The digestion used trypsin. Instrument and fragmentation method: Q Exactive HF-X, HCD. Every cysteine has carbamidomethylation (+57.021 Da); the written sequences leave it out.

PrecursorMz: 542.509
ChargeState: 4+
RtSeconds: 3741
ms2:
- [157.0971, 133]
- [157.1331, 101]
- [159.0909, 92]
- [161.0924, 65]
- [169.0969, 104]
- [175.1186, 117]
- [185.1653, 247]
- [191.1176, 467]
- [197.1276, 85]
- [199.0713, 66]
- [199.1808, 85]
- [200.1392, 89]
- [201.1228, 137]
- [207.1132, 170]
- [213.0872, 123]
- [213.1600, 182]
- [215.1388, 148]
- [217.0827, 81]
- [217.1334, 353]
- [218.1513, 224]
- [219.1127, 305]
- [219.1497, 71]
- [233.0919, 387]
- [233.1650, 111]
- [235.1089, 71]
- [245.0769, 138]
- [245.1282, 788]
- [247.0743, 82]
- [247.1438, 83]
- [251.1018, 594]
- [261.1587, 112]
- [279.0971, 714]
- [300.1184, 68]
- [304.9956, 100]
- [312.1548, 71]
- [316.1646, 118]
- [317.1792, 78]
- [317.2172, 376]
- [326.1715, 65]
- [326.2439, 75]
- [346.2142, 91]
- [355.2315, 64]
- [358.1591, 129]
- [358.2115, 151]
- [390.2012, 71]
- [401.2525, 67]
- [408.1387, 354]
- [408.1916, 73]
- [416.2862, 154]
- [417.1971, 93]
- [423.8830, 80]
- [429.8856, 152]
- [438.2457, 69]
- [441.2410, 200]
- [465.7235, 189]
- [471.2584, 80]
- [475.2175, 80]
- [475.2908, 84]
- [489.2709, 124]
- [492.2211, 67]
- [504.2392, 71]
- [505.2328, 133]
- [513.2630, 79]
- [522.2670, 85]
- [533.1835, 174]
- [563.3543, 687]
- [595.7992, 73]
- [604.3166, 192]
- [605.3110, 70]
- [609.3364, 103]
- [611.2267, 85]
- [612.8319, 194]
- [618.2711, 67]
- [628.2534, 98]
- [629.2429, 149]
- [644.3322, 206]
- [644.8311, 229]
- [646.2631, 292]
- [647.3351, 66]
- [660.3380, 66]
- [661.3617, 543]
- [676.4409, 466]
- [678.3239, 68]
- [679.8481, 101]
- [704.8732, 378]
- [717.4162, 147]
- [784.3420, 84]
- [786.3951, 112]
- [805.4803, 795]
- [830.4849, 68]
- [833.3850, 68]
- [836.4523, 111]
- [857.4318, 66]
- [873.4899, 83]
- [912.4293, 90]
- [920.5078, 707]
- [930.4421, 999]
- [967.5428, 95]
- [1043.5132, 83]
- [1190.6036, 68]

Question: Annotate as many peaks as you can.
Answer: y3 2+ = 191.1176; y4 = 438.2457; y7 = 833.3850; y7 2+ = 417.1971; y8 = 930.4421; y8 2+ = 465.7235; y9 = 1043.5132; y9 2+ = 522.2670; y10 = 1190.6036; y10 2+ = 595.7992; y11 2+ = 644.3322; y11 3+ = 429.8856; y12 2+ = 679.8481; b5 = 533.1835; b6 = 646.2631; y6-H2O = 678.3239; y7-H2O 2+ = 408.1916; y8-H2O = 912.4293; y9-H2O 2+ = 513.2630; b6-H2O = 628.2534; b6-NH3 = 629.2429; a2 = 161.0924; a6 = 618.2711; int APF = 316.1646; int PFI = 358.2115; y11 2+ isotope = 644.8311

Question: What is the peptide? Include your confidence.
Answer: TSDDNLYAPFIPHEEGPHK (prob. 99%)